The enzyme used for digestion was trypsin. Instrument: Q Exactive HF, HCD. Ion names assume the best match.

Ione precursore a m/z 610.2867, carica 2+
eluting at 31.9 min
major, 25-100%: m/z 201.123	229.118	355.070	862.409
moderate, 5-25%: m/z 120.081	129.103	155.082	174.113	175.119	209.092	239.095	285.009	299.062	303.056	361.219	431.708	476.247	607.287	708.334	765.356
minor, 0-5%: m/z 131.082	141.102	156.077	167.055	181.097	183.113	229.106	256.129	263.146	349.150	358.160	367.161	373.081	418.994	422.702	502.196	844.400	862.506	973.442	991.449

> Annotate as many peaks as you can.
int PG at 155.08; y1 at 175.12; a2 at 201.12; b2 at 229.12; int PGT at 256.13; b3 at 358.16; y3 at 361.22; y8-18^2+ at 422.70; y8^2+ at 431.71; y4 at 476.25; int PGTMD at 502.20; y5 at 607.29; y6 at 708.33; y7 at 765.36; y8-18 at 844.40; y8 at 862.41; y9-18 at 973.44; y9 at 991.45

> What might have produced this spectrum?
DLEPGTMDSVR (confidence 0.99)

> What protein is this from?
Tubulin beta-3 chain (TUBB3, Q13509), residues 67 to 77; the same sequence is also encoded elsewhere (other genes: 7).

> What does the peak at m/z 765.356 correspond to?
The signal at m/z 765.356 corresponds to y7, namely the last 7 residues (GTMDSVR), charge 1+.

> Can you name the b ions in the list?
b2 and b3.